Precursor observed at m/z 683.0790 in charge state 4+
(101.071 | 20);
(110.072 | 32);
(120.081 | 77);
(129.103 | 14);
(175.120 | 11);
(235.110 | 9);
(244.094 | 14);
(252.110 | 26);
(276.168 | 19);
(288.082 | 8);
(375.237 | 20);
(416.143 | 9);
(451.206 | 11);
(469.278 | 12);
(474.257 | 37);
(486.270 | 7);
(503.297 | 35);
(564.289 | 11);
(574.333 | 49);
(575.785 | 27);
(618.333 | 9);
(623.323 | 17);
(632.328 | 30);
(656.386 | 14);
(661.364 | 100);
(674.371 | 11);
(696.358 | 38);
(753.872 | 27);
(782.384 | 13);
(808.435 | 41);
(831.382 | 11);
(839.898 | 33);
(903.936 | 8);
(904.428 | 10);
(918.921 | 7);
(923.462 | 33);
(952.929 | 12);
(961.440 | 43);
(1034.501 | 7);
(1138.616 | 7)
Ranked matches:
1. HNAQIVDKES(fo)IQDGDQDFSAQVTR - 0.80
2. anything else - 0.20
Peak assignments:
(101.071 | 20) <imm(Q)>;
(110.072 | 32) <imm(H)>;
(120.081 | 77) <imm(F)>;
(129.103 | 14) <unassigned>;
(175.120 | 11) <y1>;
(235.110 | 9) <internal FS>;
(244.094 | 14) <internal QD>;
(252.110 | 26) <b2>;
(276.168 | 19) <y2>;
(288.082 | 8) <internal DGD>;
(375.237 | 20) <y3>;
(416.143 | 9) <internal QDGD>;
(451.206 | 11) <b4>;
(469.278 | 12) <unassigned>;
(474.257 | 37) <unassigned>;
(486.270 | 7) <y4-NH3>;
(503.297 | 35) <y4>;
(564.289 | 11) <b5>;
(574.333 | 49) <y5>;
(575.785 | 27) <b10 2+>;
(618.333 | 9) <unassigned>;
(623.323 | 17) <b11-H2O 2+>;
(632.328 | 30) <b11 2+>;
(656.386 | 14) <unassigned>;
(661.364 | 100) <y6>;
(674.371 | 11) <unassigned>;
(696.358 | 38) <b12 2+>;
(753.872 | 27) <b13 2+>;
(782.384 | 13) <b14 2+>;
(808.435 | 41) <y7>;
(831.382 | 11) <b15-NH3 2+>;
(839.898 | 33) <b15 2+>;
(903.936 | 8) <b16 2+>;
(904.428 | 10) <unassigned>;
(918.921 | 7) <unassigned>;
(923.462 | 33) <y8>;
(952.929 | 12) <b17-NH3 2+>;
(961.440 | 43) <b17 2+>;
(1034.501 | 7) <y9-NH3>;
(1138.616 | 7) <unassigned>

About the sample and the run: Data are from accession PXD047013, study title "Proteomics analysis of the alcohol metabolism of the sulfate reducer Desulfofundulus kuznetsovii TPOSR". The biological source of the sample is Desulfofundulus sp. TPOSR. The sample: strain: TPOSR (DSM 110707); genome: GCF_011393055.1; material: cells; treatment: lactate (20 mM) as electron donor; time: mid-exponential phase. The enzyme used for digestion was trypsin. The peptide ions were fragmented by HCD; the mass spectrometer was Orbitrap Exploris 480.